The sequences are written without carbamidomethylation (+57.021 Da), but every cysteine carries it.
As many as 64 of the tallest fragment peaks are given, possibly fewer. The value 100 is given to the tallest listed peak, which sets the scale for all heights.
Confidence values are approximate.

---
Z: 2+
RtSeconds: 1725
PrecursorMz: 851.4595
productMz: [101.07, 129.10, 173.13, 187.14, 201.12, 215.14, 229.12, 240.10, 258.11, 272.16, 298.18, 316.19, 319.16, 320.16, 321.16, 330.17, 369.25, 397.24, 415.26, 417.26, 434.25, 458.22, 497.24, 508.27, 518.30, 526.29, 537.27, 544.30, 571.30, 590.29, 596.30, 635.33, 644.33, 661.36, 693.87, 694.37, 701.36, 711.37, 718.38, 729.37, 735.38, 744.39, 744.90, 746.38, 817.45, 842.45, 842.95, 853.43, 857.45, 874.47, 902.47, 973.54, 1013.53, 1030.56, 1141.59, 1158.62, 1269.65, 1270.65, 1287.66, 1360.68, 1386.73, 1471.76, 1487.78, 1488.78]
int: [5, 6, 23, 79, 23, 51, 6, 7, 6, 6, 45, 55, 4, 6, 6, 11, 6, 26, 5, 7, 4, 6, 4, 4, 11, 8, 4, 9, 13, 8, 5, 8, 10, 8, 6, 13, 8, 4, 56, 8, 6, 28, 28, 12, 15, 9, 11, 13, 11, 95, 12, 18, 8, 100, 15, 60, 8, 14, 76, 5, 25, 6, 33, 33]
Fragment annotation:
417.26 y(3) +NRK
518.30 y(4) +T
661.36 y(5) +E[+14.0157]
718.38 y(6) +G
817.45 y(7) +V
874.47 y(8) +G
973.54 y(9) +V
1030.56 y(10) +G
1158.62 y(11) +Q
1287.66 y(12) +E
644.33 y(12)^2+
1386.73 y(13) +V
693.87 y(13)^2+
1487.78 y(14) +T
744.39 y(14)^2+
215.14 b(2) +TI
316.19 b(3) +T
415.26 b(4) +V
544.30 b(5) +E
729.37 b(7) +QG
129.10 y(1)-H2O
701.36 y(6)-NH3
857.45 y(8)-NH3
1013.53 y(10)-NH3
1141.59 y(11)-NH3
571.30 y(11)-NH3^2+
1269.65 y(12)-H2O
635.33 y(12)-H2O^2+
735.38 y(14)-H2O^2+
298.18 b(3)-H2O
397.24 b(4)-H2O
526.29 b(5)-H2O
711.37 b(7)-H2O
187.14 a(2)
842.45 precursor-H2O^2+
842.95 precursor-NH3^2+
173.13 internal TV-CO
201.12 internal TV
229.12 internal VE
240.10 internal EQ-H2O
258.11 internal EQ
330.17 internal TVE
458.22 internal TVEQ
101.07 imm Q
744.90 y(14)^2+ iso1
1488.78 y(14) iso1
Interpretation: TITVEQGVGVGE[+14.0157]TNRK (prob. 0.90)
Modifications: methylation on E12
Elemental formula: C71H124N22O26
Precursor error: -0.7 ppm
Intensity explained: 89%
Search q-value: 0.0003
Observed mass: 1700.904 Da
Order taken from the database: T1-I2, N14-K16

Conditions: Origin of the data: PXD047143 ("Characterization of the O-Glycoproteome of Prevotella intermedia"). The biological source of the sample is Prevotella intermedia ATCC 25611 = DSM 20706. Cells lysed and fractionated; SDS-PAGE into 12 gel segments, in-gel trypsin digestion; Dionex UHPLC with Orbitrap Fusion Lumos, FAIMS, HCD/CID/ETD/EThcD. Recorded for this sample: strain: ATCC 25611. The digesting enzyme was trypsin. The instrument was Orbitrap Fusion Lumos.